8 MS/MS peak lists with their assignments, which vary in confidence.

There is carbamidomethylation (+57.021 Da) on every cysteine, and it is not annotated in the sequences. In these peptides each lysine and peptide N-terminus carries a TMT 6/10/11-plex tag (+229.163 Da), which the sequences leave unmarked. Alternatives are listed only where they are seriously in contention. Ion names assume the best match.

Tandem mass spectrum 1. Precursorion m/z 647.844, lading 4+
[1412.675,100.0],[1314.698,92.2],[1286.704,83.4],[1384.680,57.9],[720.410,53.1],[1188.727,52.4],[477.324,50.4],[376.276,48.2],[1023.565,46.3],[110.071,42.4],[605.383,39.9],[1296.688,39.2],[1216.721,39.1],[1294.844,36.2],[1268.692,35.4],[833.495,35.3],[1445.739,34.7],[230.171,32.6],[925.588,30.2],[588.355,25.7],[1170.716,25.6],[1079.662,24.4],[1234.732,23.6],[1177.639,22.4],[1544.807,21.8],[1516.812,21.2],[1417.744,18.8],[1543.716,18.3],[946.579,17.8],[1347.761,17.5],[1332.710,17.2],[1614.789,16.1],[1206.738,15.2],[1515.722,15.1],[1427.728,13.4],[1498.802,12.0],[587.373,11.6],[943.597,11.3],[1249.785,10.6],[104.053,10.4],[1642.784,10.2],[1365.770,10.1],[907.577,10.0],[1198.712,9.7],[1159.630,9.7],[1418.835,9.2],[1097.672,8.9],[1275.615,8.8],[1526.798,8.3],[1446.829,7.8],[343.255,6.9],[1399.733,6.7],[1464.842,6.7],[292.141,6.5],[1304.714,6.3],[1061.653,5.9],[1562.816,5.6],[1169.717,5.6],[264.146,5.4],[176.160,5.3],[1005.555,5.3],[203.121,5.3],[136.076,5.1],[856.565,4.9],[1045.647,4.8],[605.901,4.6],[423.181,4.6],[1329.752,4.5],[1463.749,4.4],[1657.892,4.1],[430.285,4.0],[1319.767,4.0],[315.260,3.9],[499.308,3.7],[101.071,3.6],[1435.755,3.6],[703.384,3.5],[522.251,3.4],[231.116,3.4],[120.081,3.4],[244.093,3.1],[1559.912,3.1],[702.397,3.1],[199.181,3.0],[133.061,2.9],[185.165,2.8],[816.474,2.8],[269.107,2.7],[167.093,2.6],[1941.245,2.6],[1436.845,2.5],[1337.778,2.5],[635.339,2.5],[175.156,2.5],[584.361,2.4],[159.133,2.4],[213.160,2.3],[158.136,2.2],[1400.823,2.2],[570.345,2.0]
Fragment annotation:
mz,ion
376.276,y1
477.324,y2
605.383,y3
720.410,y4
833.495,y5
946.579,y6
1045.647,y7
343.255,b1
430.285,b2
1275.615,b7
1412.675,b8
1543.716,b9
1642.784,b10
587.373,y3-H2O
588.355,y3-NH3
702.397,y4-H2O
703.384,y4-NH3
816.474,y5-NH3
499.308,b3-H3PO4
856.565,b4-H3PO4
1023.565,b5-H3PO4
1177.639,b7-H3PO4
1314.698,b8-H3PO4
1445.739,b9-H3PO4
1544.807,b10-H3PO4
1657.892,b11-H3PO4
315.260,a1
1384.680,a8
1515.722,a9
1614.789,a10
185.165,internal-VI-CO
203.121,internal-MV-CO
213.160,internal-VI
231.116,internal-MV
244.093,internal-DQ
269.107,internal-HM
292.141,internal-PGH
423.181,internal-PGHM
522.251,internal-PGHMV
635.339,internal-PGHMVI
101.071,Imm-Q
104.053,Imm-M
110.071,Imm-H
230.171,tag ion
Proposed peptide: ISS[Phospho]KS[Phospho]PGHMVILDQTK (probable); or IS[Phospho]SKS[Phospho]PGHMVILDQTK (outside chance)
Positional isomers that this scan does not fully resolve.

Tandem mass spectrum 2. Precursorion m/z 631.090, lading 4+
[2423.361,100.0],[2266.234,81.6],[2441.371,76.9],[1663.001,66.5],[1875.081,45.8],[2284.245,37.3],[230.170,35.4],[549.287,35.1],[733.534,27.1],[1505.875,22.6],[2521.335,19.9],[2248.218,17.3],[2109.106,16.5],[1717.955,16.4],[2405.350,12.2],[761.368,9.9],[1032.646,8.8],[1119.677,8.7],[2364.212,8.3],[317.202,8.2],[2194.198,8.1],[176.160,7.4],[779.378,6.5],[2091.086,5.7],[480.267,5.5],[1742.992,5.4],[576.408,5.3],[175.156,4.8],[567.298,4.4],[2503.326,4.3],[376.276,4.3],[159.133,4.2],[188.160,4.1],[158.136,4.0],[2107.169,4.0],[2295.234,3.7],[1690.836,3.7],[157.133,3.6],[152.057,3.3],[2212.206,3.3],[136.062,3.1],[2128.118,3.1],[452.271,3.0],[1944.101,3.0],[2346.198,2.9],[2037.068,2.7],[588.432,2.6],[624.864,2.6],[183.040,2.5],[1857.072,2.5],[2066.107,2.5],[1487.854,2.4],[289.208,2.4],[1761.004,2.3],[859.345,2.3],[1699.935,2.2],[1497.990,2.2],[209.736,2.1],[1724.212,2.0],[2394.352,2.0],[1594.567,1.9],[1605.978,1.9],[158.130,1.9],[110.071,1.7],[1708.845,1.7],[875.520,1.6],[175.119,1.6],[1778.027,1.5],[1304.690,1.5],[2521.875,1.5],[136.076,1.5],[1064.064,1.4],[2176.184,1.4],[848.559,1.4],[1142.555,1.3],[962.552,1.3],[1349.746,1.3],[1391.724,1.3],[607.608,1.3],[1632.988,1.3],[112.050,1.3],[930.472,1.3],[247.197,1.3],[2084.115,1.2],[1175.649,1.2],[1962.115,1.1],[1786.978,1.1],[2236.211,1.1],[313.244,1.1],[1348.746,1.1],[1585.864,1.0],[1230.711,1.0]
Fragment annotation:
mz,ion
376.276,y1
733.534,y2
848.559,y3
1032.646,y5
1119.677,y6
624.864,y7^2+
1605.978,y8
1663.001,y9
1778.027,y10
1875.081,y11
317.202,b1
480.267,b2
859.345,b5
1230.711,y7-H2O
1761.004,y10-NH3
1857.072,y11-H2O
1944.101,y12-H3PO4
2107.169,y13-H3PO4
549.287,b3-H3PO4
761.368,b5-H3PO4
1175.649,b7-H3PO4
1304.690,b8-H3PO4
1391.724,b9-H3PO4
1690.836,b12-H3PO4
289.208,a1
452.271,a2
2521.335,prec
136.076,Imm-Y
230.170,tag ion
Proposed peptide: SYS[Phospho]PDGKESPSDKK (secure)

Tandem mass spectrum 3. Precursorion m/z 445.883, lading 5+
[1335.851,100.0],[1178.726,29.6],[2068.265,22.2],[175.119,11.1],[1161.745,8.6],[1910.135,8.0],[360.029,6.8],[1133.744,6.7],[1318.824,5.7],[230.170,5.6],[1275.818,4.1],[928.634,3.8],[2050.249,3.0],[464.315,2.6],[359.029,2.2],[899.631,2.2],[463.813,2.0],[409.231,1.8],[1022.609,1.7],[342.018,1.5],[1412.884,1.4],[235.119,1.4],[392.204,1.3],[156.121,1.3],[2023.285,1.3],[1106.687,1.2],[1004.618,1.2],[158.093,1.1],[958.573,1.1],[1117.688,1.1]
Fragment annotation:
mz,ion
175.119,y1
958.573,b4
1412.884,b6
158.093,y1-NH3
230.170,tag ion
Proposed peptide: EKNQPKPSPKR (probable)

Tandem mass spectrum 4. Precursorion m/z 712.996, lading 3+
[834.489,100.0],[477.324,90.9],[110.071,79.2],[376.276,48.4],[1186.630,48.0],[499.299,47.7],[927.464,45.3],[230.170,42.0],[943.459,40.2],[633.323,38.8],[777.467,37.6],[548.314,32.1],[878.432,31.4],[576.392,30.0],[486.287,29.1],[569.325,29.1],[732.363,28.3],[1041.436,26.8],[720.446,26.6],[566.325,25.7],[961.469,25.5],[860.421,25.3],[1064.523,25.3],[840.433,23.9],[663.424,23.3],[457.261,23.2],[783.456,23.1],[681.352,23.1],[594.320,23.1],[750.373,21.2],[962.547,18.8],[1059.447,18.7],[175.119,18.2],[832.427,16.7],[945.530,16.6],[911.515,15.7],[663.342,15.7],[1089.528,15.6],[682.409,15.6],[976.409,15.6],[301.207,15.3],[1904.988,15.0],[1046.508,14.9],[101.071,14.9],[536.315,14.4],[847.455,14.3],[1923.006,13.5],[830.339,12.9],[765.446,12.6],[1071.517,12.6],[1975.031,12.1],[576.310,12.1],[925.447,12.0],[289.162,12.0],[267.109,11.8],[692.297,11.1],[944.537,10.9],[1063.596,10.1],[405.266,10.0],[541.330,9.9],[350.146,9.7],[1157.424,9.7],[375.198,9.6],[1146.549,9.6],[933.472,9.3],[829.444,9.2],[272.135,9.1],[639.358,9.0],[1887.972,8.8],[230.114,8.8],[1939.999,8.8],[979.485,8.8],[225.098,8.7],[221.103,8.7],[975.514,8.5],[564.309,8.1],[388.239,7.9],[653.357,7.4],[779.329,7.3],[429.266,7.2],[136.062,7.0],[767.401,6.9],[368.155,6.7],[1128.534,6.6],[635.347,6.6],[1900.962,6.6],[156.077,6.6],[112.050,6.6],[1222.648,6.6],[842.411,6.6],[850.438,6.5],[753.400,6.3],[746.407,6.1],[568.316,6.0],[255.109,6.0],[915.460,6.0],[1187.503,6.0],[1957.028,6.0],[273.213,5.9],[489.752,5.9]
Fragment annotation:
mz,ion
376.276,y1
477.324,y2
576.392,y3
663.424,y4
720.446,y5
777.467,y6
834.489,y7
962.547,y8
1063.596,y9
301.207,b1
388.239,b2
692.297,b4
779.329,b5
944.537,y8-H2O
945.530,y8-NH3
457.261,b3-H3PO4
594.320,b4-H3PO4
681.352,b5-H3PO4
976.409,b7-H3PO4
1157.424,b8-H2O
273.213,a1
101.071,Imm-Q
110.071,Imm-H
230.170,tag ion
Proposed peptide: ASS[Phospho]HSS[Phospho]QTQGGGSVTK (probable)

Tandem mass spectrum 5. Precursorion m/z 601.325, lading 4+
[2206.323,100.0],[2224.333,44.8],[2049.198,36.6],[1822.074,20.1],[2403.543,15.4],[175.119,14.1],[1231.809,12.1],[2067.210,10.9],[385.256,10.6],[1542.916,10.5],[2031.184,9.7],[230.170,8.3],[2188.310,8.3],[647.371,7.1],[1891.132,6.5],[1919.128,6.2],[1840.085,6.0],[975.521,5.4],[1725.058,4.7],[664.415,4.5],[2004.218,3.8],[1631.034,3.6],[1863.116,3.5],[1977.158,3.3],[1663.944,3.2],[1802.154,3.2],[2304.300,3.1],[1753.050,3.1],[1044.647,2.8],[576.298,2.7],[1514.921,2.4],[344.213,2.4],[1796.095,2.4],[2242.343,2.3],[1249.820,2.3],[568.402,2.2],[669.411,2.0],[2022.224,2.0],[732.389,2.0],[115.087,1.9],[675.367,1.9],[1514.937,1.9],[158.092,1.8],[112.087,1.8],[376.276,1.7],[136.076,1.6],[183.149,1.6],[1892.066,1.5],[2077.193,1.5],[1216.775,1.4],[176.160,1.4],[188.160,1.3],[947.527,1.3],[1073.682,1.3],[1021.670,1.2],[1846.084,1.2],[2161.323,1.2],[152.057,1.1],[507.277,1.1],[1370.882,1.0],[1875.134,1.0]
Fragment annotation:
mz,ion
175.119,y1
385.256,y3
344.213,b1
507.277,b2
158.092,y1-NH3
664.415,y6-H3PO4
1021.670,y7-H3PO4
1231.809,y9-H3PO4
1631.034,y13-H3PO4
576.298,b3-H3PO4
675.367,b4-H3PO4
732.389,b5-H3PO4
975.521,b7-H3PO4
1542.916,b10-H3PO4
1753.050,b12-H3PO4
112.087,Imm-R-NH3
136.076,Imm-Y
230.170,tag ion
Proposed peptide: NYS[Phospho]VGSRPLKPLS[Phospho]PLR (secure)

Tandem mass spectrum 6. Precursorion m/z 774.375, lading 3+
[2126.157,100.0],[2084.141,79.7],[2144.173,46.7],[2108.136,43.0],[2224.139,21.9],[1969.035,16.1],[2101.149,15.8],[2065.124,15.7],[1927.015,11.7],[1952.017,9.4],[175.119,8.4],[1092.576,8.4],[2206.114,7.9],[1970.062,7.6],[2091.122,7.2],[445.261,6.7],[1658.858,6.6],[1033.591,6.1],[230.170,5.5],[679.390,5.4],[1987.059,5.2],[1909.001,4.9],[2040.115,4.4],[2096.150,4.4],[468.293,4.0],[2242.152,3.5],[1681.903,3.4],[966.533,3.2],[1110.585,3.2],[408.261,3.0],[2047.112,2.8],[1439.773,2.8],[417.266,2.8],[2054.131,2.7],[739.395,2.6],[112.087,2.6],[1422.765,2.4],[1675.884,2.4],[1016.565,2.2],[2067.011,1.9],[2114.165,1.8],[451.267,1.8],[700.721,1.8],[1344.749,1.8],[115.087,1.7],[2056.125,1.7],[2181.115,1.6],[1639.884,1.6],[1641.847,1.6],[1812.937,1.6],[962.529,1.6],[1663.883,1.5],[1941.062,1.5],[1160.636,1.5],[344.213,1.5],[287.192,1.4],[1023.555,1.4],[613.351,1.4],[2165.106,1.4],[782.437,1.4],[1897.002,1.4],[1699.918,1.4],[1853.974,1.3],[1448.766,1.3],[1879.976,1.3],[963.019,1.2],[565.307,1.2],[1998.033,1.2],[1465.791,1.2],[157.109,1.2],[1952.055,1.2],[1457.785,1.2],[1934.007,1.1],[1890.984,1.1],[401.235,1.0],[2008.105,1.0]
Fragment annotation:
mz,ion
175.119,y1
468.293,y4
679.390,y6
1033.591,y9
287.192,b1
344.213,b2
445.261,b3
613.351,b5
157.109,y1-H2O
451.267,y4-NH3
565.307,y5-NH3
1016.565,y9-NH3
739.395,b7-H3PO4
966.533,b9-H3PO4
1023.555,b10-H3PO4
417.266,a3
112.087,Imm-R-NH3
230.170,tag ion
Proposed peptide: GGTPAGS[Phospho]ARGS[Phospho]PTRPNPPVR (probable)

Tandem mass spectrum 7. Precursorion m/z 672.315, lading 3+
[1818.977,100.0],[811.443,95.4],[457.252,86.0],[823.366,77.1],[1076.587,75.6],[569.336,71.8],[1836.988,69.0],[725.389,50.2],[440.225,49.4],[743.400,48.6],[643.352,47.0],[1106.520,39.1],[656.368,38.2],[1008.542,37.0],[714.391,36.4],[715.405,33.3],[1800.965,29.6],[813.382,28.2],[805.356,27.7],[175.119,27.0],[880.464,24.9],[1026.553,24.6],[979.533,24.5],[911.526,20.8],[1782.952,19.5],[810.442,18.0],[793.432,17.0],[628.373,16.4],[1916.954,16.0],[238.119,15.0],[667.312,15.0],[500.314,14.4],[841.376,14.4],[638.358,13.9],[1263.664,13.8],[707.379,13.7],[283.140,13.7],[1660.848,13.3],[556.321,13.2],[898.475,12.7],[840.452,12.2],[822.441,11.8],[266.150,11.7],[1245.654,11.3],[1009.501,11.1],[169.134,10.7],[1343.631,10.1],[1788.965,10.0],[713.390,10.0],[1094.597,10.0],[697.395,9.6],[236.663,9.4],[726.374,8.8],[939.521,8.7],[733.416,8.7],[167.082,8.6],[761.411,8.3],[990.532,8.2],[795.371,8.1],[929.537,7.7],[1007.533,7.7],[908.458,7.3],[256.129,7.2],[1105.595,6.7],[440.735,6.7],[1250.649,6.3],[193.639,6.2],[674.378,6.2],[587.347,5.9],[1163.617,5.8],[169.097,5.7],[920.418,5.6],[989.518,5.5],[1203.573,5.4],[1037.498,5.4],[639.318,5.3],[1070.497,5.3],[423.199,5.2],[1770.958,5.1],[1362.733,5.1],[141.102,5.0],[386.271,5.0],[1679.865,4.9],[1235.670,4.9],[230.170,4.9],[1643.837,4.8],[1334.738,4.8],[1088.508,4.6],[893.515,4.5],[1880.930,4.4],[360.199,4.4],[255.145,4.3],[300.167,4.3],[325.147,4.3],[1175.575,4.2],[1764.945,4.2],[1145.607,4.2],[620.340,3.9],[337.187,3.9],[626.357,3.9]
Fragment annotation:
mz,ion
175.119,y1
360.199,y3
457.252,y4
556.321,y5
643.352,y6
714.391,y7
811.443,y8
386.271,b1
193.639,b1^2+
500.314,b2
587.347,b3
674.378,b4
841.376,b5
1037.498,b7
440.225,y4-NH3
793.432,y8-H2O
880.464,y9-H3PO4
440.735,y9-H3PO4^2+
979.533,y10-H3PO4
1076.587,y11-H3PO4
569.336,b3-H2O
656.368,b4-H2O
743.400,b5-H3PO4
823.366,b5-H2O
840.452,b6-H3PO4
920.418,b6-H2O
939.521,b7-H3PO4
1106.520,b8-H3PO4
1203.573,b9-H3PO4
813.382,a5
1009.501,a7
141.102,internal-PA-CO
169.097,internal-PA
238.119,internal-PAS-H2O
256.129,internal-PAS
283.140,internal-PGQ
230.170,tag ion
Proposed peptide: RNSSS[Phospho]PVS[Phospho]PASVPGQR (uncertain); or RNS[Phospho]SSPVS[Phospho]PASVPGQR (outside chance); or RNSS[Phospho]SPVS[Phospho]PASVPGQR (outside chance)
Positional isomers that this scan does not fully resolve.

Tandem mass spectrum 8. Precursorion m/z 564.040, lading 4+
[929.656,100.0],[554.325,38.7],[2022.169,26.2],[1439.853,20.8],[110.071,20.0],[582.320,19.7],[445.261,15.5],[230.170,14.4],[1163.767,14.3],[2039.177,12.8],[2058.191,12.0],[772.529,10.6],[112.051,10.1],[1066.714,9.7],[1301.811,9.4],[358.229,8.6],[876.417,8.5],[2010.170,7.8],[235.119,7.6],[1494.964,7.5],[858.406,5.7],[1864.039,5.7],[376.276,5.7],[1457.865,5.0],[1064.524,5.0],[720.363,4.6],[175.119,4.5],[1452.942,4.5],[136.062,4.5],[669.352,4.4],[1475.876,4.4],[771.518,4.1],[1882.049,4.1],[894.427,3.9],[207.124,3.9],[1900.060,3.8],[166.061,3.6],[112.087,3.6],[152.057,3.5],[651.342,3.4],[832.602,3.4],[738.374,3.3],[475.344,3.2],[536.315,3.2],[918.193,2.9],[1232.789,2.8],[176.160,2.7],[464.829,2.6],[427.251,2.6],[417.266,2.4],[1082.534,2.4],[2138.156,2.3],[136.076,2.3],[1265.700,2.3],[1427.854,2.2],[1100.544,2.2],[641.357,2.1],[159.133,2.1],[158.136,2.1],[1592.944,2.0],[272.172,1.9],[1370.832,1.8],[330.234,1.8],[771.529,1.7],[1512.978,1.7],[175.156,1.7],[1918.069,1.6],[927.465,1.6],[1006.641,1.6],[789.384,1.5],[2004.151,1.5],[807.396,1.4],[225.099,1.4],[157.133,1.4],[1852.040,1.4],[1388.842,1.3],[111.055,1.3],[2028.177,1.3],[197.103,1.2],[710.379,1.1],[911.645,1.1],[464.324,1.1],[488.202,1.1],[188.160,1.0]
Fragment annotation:
mz,ion
376.276,y1
475.344,y2
832.602,y3
929.656,y4
1066.714,y5
1163.767,y6
358.229,b1
445.261,b2
582.320,b3
669.352,b4
911.645,y4-H2O
1232.789,y7-H3PO4
427.251,b2-H2O
651.342,b4-H2O
738.374,b5-H3PO4
330.234,a1
417.266,a2
554.325,a3
641.357,a4
197.103,internal-SH-CO
207.124,internal-PH-CO
225.099,internal-SH
235.119,internal-PH
110.071,Imm-H
230.170,tag ion
Proposed peptide: QSHSS[Phospho]SS[Phospho]PHPKVK (uncertain); or QSHSSS[Phospho]S[Phospho]PHPKVK (uncertain); or QSHSS[Phospho]S[Phospho]SPHPKVK (outside chance)
Positional isomers that this scan does not fully resolve.

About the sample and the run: The sample was taken from Homo sapiens. Enzyme: trypsin. Measurements were performed with Q Exactive HF-X as the instrument. Multiply charged fragments may be listed at their singly charged m/z, since the data were charge-deconvoluted.